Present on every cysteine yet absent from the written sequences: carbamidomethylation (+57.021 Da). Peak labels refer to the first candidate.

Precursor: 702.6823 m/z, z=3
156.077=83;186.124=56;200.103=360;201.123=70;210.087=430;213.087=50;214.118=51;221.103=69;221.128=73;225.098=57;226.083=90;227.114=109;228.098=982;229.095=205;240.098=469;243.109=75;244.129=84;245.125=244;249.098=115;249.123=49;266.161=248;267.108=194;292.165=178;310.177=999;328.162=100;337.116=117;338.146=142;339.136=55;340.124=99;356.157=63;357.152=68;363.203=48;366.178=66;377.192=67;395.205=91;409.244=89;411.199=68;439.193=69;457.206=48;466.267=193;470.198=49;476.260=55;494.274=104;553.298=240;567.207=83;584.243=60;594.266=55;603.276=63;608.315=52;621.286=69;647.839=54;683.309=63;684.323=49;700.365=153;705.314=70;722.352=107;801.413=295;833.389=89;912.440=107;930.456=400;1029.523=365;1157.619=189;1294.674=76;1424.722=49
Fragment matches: y2 310.177; b2 228.098; b2-H2O 210.087; y8 930.456; y9 1029.523; a2 200.103; y7 801.413; int(HK) 266.161; y5 553.298; int(NN) 229.095; int(EH) 267.108; y4 466.267; y10 1157.619; y2-H2O 292.165; y6 700.365; b3-H2O 338.146; int(EH-H2O) 249.098; y8-H2O 912.440; int(VEHK) 494.274; a3 328.162; int(EHK) 395.205; y3 409.244; int(SGV) 244.129; y11 1294.674; int(QN) 243.109; int(TF-CO) 221.128; int(QNN) 357.152; int(EHK-H2O) 377.192; int(VEH) 366.178; b6 683.309; b3 356.157; b5 584.243; int(NV-CO) 186.124; y11++ 647.839; int(NV) 214.118; b4 470.198; int(TF) 249.123; int(NNVE) 457.206
Sequence: (fo)-AQQNNVEHKVETFSGVYK (0.75); or another sequence or form (0.25)
Precursor neutral mass: 2105.025 Da

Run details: Sample from Mus musculus. Enzyme used for proteolysis: trypsin. The spectra come from Q Exactive, and fragmentation was by HCD.